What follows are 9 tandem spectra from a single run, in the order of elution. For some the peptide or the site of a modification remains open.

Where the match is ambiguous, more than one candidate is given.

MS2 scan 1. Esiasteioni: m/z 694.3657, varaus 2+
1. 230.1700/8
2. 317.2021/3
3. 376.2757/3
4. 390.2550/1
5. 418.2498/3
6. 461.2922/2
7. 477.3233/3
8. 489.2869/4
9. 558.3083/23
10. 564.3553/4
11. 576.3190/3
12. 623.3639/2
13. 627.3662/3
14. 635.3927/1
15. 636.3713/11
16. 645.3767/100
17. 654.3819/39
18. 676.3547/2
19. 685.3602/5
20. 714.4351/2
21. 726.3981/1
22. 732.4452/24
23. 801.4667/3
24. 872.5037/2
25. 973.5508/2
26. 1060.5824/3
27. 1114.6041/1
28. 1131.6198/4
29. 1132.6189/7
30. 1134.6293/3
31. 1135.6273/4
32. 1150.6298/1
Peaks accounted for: 230.1700 cleaved tag; 317.2021 b(1); 376.2757 y(1); 390.2550 a(2); 418.2498 b(2); 461.2922 a(3); 477.3233 y(2); 489.2869 b(3); 558.3083 b(4)-98; 564.3553 y(3); 635.3927 y(4); 645.3767 p-98(2+); 685.3602 p-18(2+); 714.4351 y(5)-18; 726.3981 b(6)-98; 732.4452 y(5); 801.4667 y(6)-98; 872.5037 y(7)-98; 973.5508 y(8)-98
Top hit: [TMT6plex]-STAS[Phospho]PASTK[TMT6plex]
Confidence: confident, 99%
PTMs: a TMT 6/10/11-plex tag on the N-terminus, phosphorylation on S4 and a TMT 6/10/11-plex tag on K9 | Elemental formula: C50[13C]8H101N12[15N]2O22P | Protein match: Protein kinase C binding protein 1 (Zmynd8, Q80Y82) | Taxon: Mus musculus

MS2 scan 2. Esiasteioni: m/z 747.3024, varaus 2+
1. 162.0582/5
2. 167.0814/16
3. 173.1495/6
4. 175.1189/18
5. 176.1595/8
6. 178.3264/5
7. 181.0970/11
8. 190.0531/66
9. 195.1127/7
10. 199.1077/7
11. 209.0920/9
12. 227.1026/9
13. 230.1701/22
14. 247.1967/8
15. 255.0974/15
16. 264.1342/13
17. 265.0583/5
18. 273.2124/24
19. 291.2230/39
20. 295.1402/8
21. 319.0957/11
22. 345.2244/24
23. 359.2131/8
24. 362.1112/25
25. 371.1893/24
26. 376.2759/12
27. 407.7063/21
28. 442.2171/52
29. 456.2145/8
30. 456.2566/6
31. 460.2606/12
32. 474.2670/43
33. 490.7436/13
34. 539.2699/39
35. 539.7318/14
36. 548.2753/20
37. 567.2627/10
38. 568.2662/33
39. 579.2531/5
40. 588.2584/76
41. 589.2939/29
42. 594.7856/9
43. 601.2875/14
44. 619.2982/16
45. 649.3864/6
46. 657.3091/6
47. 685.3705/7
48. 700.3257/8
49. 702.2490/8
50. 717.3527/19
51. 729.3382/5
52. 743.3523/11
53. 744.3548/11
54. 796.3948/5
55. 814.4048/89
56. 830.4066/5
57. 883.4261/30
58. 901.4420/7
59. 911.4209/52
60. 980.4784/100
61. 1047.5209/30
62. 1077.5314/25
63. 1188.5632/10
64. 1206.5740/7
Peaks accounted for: 162.0582 a(1); 175.1189 y(1); 190.0531 b(1); 195.1127 int PP; 199.1077 int EP-28; 209.0920 int EP-18; 227.1026 int EP; 255.0974 b(2)-64; 265.0583 int PS[Phospho]; 319.0957 b(2); 345.2244 y(3); 362.1112 int PPS[Phospho]; 407.7063 y(7)(2+); 442.2171 y(8)-98(2+); 456.2566 y(4)-18; 474.2670 y(4); 490.7436 y(9)-98(2+); 539.2699 y(10)-98(2+); 539.7318 y(9)(2+); 579.2531 y(10)-18(2+); 588.2584 y(10)(2+); 589.2939 y(5); 700.3257 y(6)-17; 702.2490 int PPS[Phospho]PQD; 717.3527 y(6); 796.3948 y(7)-18; 814.4048 y(7); 883.4261 y(8)-98; 980.4784 y(9)-98; 1077.5314 y(10)-98; 1206.5740 y(11)-98
Top hit: [Acetyl]-M[Oxidation]EPPS[Phospho]PQDEGLR
Confidence: confident, 99%
PTMs: acetylation on the N-terminus, oxidation on M1 and phosphorylation on S5 | Elemental formula: C58H93N16O26PS | Protein match: Voltage-dependent L-type calcium channel subunit alpha-1S (Cacna1s, Q02789) | Taxon: Mus musculus

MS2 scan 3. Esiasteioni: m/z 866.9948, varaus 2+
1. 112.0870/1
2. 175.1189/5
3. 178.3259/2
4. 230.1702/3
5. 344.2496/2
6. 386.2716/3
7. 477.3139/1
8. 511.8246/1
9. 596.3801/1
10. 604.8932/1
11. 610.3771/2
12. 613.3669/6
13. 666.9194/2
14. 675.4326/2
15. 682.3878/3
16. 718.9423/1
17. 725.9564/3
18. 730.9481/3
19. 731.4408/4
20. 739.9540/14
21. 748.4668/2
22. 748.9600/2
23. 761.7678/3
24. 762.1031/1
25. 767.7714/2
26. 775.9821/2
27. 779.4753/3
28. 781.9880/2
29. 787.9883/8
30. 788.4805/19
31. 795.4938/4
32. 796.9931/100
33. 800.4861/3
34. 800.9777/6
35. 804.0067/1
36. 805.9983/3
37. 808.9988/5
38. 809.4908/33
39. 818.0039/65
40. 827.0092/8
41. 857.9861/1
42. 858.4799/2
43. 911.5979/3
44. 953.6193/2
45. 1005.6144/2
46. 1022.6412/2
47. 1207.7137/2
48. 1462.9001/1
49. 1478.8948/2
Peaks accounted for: 112.0870 R-17 immonium; 175.1189 y(1); 230.1702 cleaved tag; 386.2716 b(1); 477.3139 b(6)(2+); 511.8246 b(7)-98(2+); 613.3669 y(5); 682.3878 y(6)-98; 730.9481 b(11)-98(2+); 818.0039 p-98(2+); 857.9861 p-18(2+); 858.4799 p-17(2+); 953.6193 b(6); 1022.6412 b(7)-98
Top hit: [TMT6plex]-RLLGQRS[Phospho]PVLER
Confidence: probable, 90%
PTMs: a TMT 6/10/11-plex tag on the N-terminus and phosphorylation on S7 | Elemental formula: C69[13C]4H131N23[15N]O22P | Protein match: Synaptopodin (Synpo, Q8CC35) | Taxon: Mus musculus

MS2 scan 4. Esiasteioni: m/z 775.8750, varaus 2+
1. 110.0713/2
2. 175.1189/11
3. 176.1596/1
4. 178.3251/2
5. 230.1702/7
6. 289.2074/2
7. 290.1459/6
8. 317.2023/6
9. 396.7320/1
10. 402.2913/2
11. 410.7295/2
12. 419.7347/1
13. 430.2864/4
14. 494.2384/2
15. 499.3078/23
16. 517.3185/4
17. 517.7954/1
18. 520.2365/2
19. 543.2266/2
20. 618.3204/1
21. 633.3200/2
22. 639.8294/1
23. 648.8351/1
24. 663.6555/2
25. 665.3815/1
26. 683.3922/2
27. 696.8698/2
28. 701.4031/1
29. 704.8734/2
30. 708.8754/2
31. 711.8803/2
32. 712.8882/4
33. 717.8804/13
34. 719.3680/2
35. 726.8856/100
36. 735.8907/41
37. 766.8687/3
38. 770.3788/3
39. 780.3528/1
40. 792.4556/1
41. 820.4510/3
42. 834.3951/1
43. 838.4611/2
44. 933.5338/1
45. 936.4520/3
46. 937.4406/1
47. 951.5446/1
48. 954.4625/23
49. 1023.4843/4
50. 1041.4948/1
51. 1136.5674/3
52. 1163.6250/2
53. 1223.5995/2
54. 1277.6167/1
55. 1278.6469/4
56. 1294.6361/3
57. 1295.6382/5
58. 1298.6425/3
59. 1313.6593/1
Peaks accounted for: 110.0713 H immonium; 175.1189 y(1); 230.1702 cleaved tag; 289.2074 a(1); 290.1459 y(2); 317.2023 b(1); 402.2913 a(2); 410.7295 b(6)-98(2+); 430.2864 b(2); 499.3078 b(3)-98; 517.7954 b(8)-98(2+); 520.2365 y(4); 633.3200 y(5); 639.8294 b(10)-98(2+); 683.3922 b(5)-98; 726.8856 p-98(2+); 766.8687 p-18(2+); 770.3788 y(6); 820.4510 b(6)-98; 933.5338 b(7)-98; 936.4520 y(8)-18; 937.4406 y(8)-17; 954.4625 y(8); 1023.4843 y(9)-98; 1136.5674 y(10)-98; 1163.6250 b(9)-98; 1278.6469 b(10)-98
Top hit: [TMT6plex]-SLS[Phospho]PSHLTEDR
Confidence: confident, 98%
PTMs: a TMT 6/10/11-plex tag on the N-terminus and phosphorylation on S3 | Elemental formula: C59[13C]4H105N17[15N]O25P | Protein match: Zinc finger CCCH domain-containing protein 13 (Zc3h13, E9Q784) | Taxon: Mus musculus

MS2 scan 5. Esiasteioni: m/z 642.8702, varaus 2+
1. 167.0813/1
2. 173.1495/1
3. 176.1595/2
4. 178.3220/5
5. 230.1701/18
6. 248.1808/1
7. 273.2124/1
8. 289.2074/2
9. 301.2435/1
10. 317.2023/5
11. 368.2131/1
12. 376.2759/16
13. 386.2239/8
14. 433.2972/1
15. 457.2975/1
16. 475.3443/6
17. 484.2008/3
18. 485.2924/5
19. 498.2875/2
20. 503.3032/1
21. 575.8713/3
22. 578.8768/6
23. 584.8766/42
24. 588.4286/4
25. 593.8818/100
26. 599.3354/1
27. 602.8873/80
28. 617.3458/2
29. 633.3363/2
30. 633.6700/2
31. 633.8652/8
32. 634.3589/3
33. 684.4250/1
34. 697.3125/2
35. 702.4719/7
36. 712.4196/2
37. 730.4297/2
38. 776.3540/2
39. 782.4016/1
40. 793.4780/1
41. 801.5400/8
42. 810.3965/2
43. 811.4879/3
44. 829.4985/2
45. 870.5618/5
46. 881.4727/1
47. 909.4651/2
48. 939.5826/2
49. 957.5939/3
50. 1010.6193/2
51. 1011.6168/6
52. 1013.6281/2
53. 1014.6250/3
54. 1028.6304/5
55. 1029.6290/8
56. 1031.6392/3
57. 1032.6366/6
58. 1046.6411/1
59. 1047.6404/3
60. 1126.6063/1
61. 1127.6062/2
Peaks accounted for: 230.1701 cleaved tag; 289.2074 a(1); 317.2023 b(1); 376.2759 y(1); 386.2239 b(2)-98; 475.3443 y(2); 484.2008 b(2); 485.2924 b(3)-98; 588.4286 y(3); 593.8818 p-98(2+); 599.3354 b(4)-98; 633.8652 p-18(2+); 634.3589 p-17(2+); 697.3125 b(4); 702.4719 y(4); 712.4196 b(5)-98; 782.4016 a(5); 801.5400 y(5); 810.3965 b(5); 811.4879 b(6)-98; 870.5618 y(6)-98; 881.4727 a(6); 909.4651 b(6)
Top hit: [TMT6plex]-SS[Phospho]VNLVK[TMT6plex]
Confidence: confident, 99%
PTMs: a TMT 6/10/11-plex tag on the N-terminus, phosphorylation on S2 and a TMT 6/10/11-plex tag on K7 | Elemental formula: C48[13C]8H100N11[15N]2O18P | Protein match: Heat shock 70 kDa protein 12B (Hspa12b, Q9CZJ2) | Taxon: Mus musculus

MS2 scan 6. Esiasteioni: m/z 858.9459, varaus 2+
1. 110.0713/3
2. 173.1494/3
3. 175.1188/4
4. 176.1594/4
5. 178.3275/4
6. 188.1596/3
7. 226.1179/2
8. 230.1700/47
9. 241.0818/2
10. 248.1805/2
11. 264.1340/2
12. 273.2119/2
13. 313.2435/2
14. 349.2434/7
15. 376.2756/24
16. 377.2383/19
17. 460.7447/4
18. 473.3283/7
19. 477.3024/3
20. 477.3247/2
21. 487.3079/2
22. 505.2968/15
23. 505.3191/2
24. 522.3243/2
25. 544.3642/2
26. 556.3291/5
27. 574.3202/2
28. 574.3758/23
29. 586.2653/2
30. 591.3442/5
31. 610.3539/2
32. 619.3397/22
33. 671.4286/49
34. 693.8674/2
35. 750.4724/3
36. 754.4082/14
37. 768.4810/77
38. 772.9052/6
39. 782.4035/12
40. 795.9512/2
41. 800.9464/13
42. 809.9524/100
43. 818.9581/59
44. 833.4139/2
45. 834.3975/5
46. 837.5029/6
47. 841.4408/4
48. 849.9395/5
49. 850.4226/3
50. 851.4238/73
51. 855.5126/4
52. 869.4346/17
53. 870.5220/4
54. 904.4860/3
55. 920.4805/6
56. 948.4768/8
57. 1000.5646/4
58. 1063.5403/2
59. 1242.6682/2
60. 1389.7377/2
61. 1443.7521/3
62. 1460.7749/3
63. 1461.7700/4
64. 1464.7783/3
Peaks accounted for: 230.1700 cleaved tag; 349.2434 a(1); 376.2756 y(1); 377.2383 b(1); 477.3024 a(2); 477.3247 y(2); 505.2968 b(2); 574.3758 y(3); 591.3442 a(3); 619.3397 b(3); 671.4286 y(4); 750.4724 y(5)-18; 754.4082 a(4); 768.4810 y(5); 782.4035 b(4); 809.9524 p-98(2+); 837.5029 y(6)-98; 849.9395 p-18(2+); 850.4226 p-17(2+); 851.4238 b(5)-98; 948.4768 b(6)-98; 1000.5646 y(7)-98; 1242.6682 y(9)-98
Top hit: [TMT6plex]-FQNYS[Phospho]PPPTK[TMT6plex]
Confidence: confident, 99%
PTMs: a TMT 6/10/11-plex tag on the N-terminus, phosphorylation on S5 and a TMT 6/10/11-plex tag on K10 | Elemental formula: C71[13C]8H120N15[15N]2O23P | Protein match: E3 ubiquitin-protein ligase SH3RF2 (Sh3rf2, Q8BZT2) | Taxon: Mus musculus

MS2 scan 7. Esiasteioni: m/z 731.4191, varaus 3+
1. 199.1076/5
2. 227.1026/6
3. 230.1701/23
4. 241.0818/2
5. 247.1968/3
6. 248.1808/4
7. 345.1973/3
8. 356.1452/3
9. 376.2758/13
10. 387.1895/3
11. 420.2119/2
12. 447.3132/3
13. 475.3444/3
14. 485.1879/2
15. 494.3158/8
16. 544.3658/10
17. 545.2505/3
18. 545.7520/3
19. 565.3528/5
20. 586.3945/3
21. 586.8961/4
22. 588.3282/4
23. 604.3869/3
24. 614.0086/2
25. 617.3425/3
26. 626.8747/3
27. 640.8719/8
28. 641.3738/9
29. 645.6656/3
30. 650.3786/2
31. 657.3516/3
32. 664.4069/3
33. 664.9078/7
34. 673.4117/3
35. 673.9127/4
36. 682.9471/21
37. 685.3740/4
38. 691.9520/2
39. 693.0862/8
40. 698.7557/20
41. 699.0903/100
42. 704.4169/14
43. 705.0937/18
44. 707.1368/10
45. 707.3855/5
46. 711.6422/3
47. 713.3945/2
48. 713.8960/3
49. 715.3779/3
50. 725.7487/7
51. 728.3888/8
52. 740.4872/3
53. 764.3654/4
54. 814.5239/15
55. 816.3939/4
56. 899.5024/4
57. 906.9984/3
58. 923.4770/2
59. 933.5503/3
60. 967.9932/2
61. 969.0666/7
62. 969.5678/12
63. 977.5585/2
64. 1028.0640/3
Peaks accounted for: 230.1701 cleaved tag; 345.1973 b(1); 376.2758 y(1); 475.3444 y(2); 586.3945 y(6)(2+); 586.8961 y(6)(2+) 13C; 604.3869 y(3); 640.8719 b(8)-98(2+); 641.3738 b(8)-98(2+) 13C; 685.3740 b(5)-98; 698.7557 p-98(3+); 814.5239 y(5); 923.4770 b(7)-98
Top hit: [TMT6plex]-DSALS[Phospho]THK[TMT6plex]PIEVK[TMT6plex]
Confidence: possible, 60%
Other candidates: [TMT6plex]-DS[Phospho]ALSTHK[TMT6plex]PIEVK[TMT6plex] (unlikely, 20%); [TMT6plex]-DSALST[Phospho]HK[TMT6plex]PIEVK[TMT6plex] (unlikely, 10%)
The doubt is over which residue is modified.

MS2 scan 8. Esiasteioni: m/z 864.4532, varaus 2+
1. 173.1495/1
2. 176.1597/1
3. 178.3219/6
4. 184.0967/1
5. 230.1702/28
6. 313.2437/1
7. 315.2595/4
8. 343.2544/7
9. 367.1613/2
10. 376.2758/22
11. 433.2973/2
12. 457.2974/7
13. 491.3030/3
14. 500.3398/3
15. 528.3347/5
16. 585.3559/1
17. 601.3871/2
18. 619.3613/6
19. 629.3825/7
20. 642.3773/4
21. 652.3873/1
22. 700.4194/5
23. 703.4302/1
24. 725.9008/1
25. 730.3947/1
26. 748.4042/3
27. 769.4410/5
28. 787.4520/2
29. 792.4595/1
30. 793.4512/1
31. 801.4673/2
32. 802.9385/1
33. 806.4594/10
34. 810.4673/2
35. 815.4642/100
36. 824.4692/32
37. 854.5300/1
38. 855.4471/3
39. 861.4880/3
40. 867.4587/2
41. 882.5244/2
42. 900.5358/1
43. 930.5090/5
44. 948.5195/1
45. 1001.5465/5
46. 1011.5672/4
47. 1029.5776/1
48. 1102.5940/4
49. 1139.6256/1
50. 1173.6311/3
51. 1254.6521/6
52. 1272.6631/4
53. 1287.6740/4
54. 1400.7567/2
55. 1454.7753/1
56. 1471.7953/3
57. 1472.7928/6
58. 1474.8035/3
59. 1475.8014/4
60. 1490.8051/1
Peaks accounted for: 230.1702 cleaved tag; 315.2595 a(1); 343.2544 b(1); 376.2758 y(1); 457.2974 b(2); 491.3030 y(2); 500.3398 a(3); 528.3347 b(3); 601.3871 a(4); 619.3613 y(3); 629.3825 b(4); 700.4194 b(5); 730.3947 y(4)-18; 748.4042 y(4); 769.4410 b(6)-98; 815.4642 p-98(2+); 855.4471 p-18(2+); 861.4880 y(5); 882.5244 b(7)-98; 930.5090 y(6)-98; 1001.5465 y(7)-98; 1011.5672 b(8)-98; 1102.5940 y(8)-98; 1139.6256 b(9)-98; 1173.6311 y(9)-98; 1254.6521 b(10)-98; 1287.6740 y(10)-98
Top hit: [TMT6plex]-LNATAS[Phospho]LEQDK[TMT6plex]
Confidence: confident, 99%
PTMs: a TMT 6/10/11-plex tag on the N-terminus, phosphorylation on S6 and a TMT 6/10/11-plex tag on K11 | Elemental formula: C65[13C]8H125N16[15N]2O27P | Protein match: Wolframin (Wfs1, P56695) | Taxon: Mus musculus

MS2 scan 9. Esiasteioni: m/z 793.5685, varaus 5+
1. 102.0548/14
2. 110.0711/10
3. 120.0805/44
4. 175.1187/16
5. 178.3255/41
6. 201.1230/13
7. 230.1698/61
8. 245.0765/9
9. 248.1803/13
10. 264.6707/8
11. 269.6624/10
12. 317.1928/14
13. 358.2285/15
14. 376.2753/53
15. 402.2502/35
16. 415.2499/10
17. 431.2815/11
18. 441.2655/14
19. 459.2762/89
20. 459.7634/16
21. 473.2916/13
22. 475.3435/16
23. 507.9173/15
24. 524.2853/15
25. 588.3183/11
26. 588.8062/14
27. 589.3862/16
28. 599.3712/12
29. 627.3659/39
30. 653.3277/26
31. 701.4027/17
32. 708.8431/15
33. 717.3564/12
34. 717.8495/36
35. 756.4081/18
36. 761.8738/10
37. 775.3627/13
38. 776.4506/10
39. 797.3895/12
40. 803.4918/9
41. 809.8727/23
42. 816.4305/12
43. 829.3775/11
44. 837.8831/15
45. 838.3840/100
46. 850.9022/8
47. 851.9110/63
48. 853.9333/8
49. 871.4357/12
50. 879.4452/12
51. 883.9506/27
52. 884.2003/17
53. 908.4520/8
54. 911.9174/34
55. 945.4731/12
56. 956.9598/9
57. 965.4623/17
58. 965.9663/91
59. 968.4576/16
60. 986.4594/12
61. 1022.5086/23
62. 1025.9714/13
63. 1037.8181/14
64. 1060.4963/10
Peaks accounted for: 102.0548 E immonium; 120.0805 F immonium; 175.1187 y(1); 230.1698 cleaved tag; 245.0765 int ED; 317.1928 y(3); 358.2285 b(2); 402.2502 y(5)(2+); 431.2815 a(3); 441.2655 b(3)-18; 459.2762 b(3); 459.7634 y(6)(2+); 473.2916 int DK[TMT6plex]; 524.2853 y(7)(2+); 588.3183 int DK[TMT6plex]D; 588.8062 y(8)(2+); 599.3712 a(5); 627.3659 b(5); 653.3277 y(9)(2+); 701.4027 int DK[TMT6plex]DI; 708.8431 y(10)-18(2+); 717.3564 int DEDK[TMT6plex]; 717.8495 y(10)(2+); 756.4081 b(6); 775.3627 y(11)(2+); 803.4918 y(5); 809.8727 y(12)-98(2+); 838.3840 y(13)-98(2+); 851.9110 b(12)(2+); 871.4357 b(7); 908.4520 b(13)(2+); 911.9174 y(14)-98(2+); 956.9598 b(14)-18(2+); 965.9663 b(14)(2+); 968.4576 b(8)-18; 986.4594 b(8); 1022.5086 b(15)(2+); 1025.9714 y(16)-98(2+)
Top hit: [TMT6plex]-GATPAEDDEDK[TMT6plex]DIDLFGS[Phospho]DEEEEDK[TMT6plex]EAAR
Confidence: confident, 99%
PTMs: a TMT 6/10/11-plex tag on the N-terminus, a TMT 6/10/11-plex tag on K11, phosphorylation on S18 and a TMT 6/10/11-plex tag on K25 | Elemental formula: C154[13C]12H259N37[15N]3O69P | Protein match: Elongation factor 1-delta (Eef1d, P57776) | Taxon: Mus musculus

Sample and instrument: Species: Mus musculus. The study asks how the natural compound Corylin delays aging in mice, using proteome, phosphoproteome and lysine acetylome profiling of quadriceps, kidney and liver from male and female mice. Young, aged, and aged Corylin-treated mice are compared, with samples multiplexed by TMT 10-plex labeling alongside a pooled reference channel. These runs are the phosphoproteome part. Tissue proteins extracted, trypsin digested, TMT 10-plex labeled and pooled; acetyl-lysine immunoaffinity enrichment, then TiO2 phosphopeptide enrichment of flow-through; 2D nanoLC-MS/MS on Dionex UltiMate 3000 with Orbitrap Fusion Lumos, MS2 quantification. Experimental condition: strain: C57BL/6J; material: quadriceps muscle; extract: TiO2 phosphopeptide enrichment (acetyl-lysine flow-through); sex: male; mixed groups: young, aged, aged + Corylin, pooled reference. Protein digestion was performed with trypsin. Source instrument: Orbitrap Fusion Lumos.